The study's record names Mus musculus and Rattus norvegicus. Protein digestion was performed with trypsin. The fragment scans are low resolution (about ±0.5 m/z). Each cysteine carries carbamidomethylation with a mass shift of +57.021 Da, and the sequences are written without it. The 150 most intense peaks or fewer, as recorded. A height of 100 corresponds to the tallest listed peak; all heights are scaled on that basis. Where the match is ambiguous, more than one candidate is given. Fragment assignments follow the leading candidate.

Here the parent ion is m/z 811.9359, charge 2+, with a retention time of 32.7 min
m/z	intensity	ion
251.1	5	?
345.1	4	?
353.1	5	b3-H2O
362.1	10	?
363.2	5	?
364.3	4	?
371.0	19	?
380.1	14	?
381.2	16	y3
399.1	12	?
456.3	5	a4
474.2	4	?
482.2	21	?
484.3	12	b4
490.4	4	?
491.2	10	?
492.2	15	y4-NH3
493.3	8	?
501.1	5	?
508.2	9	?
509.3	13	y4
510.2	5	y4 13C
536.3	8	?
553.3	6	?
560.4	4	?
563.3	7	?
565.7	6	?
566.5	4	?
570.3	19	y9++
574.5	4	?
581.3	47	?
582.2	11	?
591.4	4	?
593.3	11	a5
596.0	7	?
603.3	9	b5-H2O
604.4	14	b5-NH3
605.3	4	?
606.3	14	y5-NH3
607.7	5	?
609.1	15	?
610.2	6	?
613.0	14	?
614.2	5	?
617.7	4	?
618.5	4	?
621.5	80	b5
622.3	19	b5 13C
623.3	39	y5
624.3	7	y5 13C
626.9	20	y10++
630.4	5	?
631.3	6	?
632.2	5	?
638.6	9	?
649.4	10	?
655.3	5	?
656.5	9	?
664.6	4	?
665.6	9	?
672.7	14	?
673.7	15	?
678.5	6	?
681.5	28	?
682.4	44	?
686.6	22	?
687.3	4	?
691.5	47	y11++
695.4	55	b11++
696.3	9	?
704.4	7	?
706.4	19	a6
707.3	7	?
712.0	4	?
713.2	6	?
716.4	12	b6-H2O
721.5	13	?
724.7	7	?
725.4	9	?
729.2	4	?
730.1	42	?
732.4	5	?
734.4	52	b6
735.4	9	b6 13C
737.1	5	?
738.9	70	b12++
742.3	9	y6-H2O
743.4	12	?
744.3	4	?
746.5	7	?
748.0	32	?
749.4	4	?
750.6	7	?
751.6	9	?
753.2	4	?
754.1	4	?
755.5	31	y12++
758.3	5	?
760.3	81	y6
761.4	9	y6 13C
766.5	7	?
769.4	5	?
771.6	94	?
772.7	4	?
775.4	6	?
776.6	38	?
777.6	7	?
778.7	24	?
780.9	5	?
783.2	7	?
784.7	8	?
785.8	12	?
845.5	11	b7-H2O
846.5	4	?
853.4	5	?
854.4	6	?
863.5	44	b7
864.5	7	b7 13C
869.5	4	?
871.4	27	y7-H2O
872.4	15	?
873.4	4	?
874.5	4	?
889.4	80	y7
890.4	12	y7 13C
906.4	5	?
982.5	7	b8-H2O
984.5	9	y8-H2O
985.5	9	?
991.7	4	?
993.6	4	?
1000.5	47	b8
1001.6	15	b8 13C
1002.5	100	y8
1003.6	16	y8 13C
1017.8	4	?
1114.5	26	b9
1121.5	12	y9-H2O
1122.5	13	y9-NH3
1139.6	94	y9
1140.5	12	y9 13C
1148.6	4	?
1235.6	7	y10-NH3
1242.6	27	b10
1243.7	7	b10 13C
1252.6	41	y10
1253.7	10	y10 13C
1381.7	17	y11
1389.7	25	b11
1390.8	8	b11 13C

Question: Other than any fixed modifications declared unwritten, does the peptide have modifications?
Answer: No, nothing to report.

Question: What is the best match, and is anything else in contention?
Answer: LKELHLEHNQFSK, almost certain

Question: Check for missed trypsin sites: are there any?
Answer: 1, on the C-terminal side of K2.

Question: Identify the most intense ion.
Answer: m/z 1002.5 = y8; the last 8 residues (LEHNQFSK), charge 1+.